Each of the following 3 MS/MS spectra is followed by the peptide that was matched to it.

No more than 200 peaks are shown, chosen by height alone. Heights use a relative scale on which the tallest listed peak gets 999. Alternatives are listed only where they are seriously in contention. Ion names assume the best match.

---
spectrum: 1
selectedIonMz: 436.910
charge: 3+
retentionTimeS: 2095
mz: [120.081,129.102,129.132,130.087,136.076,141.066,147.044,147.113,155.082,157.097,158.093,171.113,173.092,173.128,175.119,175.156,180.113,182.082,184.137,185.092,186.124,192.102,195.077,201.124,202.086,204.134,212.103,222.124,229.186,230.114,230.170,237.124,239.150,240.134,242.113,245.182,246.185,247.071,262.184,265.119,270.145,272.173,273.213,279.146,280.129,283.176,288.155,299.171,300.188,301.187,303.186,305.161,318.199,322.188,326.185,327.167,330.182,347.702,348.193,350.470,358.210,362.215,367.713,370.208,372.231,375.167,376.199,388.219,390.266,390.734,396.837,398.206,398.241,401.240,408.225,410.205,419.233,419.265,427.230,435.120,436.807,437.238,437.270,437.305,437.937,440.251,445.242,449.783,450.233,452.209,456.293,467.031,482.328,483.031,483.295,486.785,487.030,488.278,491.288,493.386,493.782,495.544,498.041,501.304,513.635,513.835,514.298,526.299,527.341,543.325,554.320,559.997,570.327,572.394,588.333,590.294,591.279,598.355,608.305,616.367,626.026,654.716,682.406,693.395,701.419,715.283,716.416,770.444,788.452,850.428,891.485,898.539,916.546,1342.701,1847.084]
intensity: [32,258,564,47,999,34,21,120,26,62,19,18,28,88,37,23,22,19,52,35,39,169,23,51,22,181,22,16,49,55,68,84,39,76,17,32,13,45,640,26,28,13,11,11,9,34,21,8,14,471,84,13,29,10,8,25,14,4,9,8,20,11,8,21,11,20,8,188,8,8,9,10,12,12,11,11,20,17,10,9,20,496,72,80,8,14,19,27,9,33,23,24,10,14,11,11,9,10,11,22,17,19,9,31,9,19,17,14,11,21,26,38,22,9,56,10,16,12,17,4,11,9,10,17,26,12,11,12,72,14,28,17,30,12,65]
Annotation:
  129.102 y1-H2O
  130.087 y1-NH3
  136.076 Y immonium
  147.113 y1
  155.082 int PG
  157.097 int SP-CO
  173.128 int SL-CO
  185.092 int SP
  186.124 y2-H2O
  201.124 int SL
  204.134 y2
  212.103 int TQ-H2O
  230.114 int TQ
  237.124 a2
  242.113 int SPG
  265.119 b2
  270.145 int SLS-H2O
  283.176 y3-H2O
  288.155 int SLS
  301.187 y3
  358.210 int TQK
  370.208 y4-H2O
  375.167 b3-H2O
  388.219 y4
  401.240 int SLSL
  445.242 int TQKS
  483.295 y5-H2O
  501.304 y5
  514.298 y10-NH3++
  570.327 y6-H2O
  588.333 y6
  590.294 b5-H2O
  591.279 b5-NH3
  608.305 b5
  701.419 y7
  770.444 y8-H2O
  788.452 y8
  898.539 y9-H2O
  916.546 y9
Assignment: YTQKSLSLSPGK
Estimated confidence: almost certain, 99%
Lower-ranked matches: -
Chemical formula: C58H97N15O19 | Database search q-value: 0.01 | Source protein: Immunoglobulin gamma-1 heavy chain (P0DOX5) | Precursor neutral mass: 1307.708 Da | Specificity: one end was not made by the enzyme

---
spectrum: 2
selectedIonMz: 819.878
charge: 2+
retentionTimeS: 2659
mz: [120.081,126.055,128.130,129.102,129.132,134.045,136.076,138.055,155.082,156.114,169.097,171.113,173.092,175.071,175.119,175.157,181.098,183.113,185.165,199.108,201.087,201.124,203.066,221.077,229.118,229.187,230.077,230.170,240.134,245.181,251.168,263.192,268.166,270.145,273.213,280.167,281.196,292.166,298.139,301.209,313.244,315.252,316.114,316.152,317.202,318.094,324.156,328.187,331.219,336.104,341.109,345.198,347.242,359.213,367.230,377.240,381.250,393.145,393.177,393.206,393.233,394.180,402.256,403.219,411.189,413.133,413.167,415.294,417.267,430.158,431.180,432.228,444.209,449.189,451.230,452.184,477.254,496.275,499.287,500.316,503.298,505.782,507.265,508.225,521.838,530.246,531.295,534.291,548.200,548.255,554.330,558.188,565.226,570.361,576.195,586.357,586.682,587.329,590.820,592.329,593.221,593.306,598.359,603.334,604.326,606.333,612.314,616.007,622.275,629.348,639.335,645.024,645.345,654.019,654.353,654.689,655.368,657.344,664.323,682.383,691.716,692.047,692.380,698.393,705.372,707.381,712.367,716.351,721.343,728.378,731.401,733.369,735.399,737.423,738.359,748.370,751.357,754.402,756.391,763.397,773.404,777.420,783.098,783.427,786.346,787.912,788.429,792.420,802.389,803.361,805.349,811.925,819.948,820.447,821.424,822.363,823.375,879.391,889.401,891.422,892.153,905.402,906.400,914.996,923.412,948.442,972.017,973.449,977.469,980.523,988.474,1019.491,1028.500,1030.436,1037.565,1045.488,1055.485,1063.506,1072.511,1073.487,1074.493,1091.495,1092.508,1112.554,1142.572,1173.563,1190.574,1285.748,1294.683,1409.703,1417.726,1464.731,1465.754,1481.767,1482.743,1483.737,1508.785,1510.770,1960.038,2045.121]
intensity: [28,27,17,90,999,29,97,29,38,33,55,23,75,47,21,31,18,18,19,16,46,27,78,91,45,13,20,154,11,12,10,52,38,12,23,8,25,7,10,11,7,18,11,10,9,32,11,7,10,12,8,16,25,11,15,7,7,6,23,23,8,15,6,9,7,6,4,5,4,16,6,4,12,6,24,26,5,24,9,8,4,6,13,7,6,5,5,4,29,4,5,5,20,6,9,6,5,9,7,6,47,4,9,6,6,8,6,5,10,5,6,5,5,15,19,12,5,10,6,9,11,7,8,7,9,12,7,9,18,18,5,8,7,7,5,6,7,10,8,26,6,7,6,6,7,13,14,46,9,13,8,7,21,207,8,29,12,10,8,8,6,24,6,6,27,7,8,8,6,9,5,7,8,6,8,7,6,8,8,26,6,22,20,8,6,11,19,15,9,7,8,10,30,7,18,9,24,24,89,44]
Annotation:
  134.045 y1
  136.076 Y immonium
  173.092 a2
  201.087 b2
  203.066 y2-H2O
  221.077 y2
  268.166 int PAV
  270.145 int TPA
  298.139 int LDS-H2O
  316.114 b3
  316.152 int LDS
  318.094 y3-H2O
  328.187 int VLD
  336.104 y3
  381.250 int PAVL
  413.133 b4-NH3
  430.158 b4
  431.180 y4-H2O
  449.189 y4
  496.275 int PAVLD
  530.246 y5-H2O
  548.255 y5
  565.226 a5
  576.195 b5-NH3
  593.221 b5
  716.351 y7
  822.363 b7
  905.402 b8-H2O
  906.400 b8-H2O isotope
  923.412 b8
  1063.506 a10
  1073.487 b10-H2O
  1074.493 b10-H2O isotope
  1091.495 b10
  1092.508 b10 isotope
  1190.574 b11
Assignment: AEDNYKTTPAVLDSD
Estimated confidence: almost certain, 99%
Lower-ranked matches: -
Chemical formula: C69H107N17O29 | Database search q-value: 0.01 | Precursor neutral mass: 1637.741 Da | Specificity: one end was not made by the enzyme

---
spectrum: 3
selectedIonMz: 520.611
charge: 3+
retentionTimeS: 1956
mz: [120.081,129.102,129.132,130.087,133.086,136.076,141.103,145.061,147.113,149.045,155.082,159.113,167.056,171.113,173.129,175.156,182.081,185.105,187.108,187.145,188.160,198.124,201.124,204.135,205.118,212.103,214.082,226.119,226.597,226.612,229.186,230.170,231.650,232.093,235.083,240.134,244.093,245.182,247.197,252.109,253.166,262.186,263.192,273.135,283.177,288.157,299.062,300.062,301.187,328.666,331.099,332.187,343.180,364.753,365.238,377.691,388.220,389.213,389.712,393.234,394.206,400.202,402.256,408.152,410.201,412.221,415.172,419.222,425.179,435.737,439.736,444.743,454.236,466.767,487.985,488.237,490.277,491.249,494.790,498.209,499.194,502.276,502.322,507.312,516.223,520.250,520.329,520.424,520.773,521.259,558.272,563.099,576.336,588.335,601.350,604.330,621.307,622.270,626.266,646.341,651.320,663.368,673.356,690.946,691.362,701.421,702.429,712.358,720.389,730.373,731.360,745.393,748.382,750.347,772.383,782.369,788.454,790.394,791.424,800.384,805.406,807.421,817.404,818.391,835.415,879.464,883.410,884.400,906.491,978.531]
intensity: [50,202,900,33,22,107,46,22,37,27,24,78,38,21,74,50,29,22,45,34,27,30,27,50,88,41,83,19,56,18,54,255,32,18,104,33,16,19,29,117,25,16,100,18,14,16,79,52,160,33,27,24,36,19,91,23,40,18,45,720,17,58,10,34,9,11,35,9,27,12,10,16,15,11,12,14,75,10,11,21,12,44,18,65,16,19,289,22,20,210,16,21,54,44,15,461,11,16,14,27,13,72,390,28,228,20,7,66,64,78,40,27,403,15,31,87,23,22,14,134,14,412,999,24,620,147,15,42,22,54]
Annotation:
  129.102 y1-H2O
  130.087 y1-NH3
  136.076 Y immonium
  147.113 y1
  187.108 y2-NH3
  204.135 y2
  235.083 b2-NH3
  252.109 b2
  283.177 y3-H2O
  301.187 y3
  388.220 y4
  415.172 b3
  498.209 b4-H2O
  499.194 b4-NH3
  516.223 b4
  588.335 y6
  626.266 b5-H2O
  701.421 y7
  702.429 y7 isotope
  772.383 b6
  788.454 y8
Assignment: NHYTQKSLSLSPGK
Estimated confidence: highly likely, 90%
Lower-ranked matches: -
Chemical formula: C68H110N20O22 | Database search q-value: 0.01 | Source protein: Immunoglobulin gamma-1 heavy chain (P0DOX5) | Precursor neutral mass: 1558.811 Da | Specificity: one end was not made by the enzyme

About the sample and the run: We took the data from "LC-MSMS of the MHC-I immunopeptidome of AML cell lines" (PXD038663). The sample material stems from Homo sapiens. The study asks whether the hypomethylating agent 5-azacytidine increases presentation of MHC-I-associated peptides derived from endogenous retroelements and cancer-testis antigens in acute myeloid leukemia cell lines. AML cell lines were treated with azacytidine or left untreated, and their MHC-I immunopeptidomes were profiled by TMT-labelled LC-MS/MS alongside RNA-seq in a proteogenomic approach. Protease for the digest: trypsin. Data were collected on Orbitrap Exploris 480.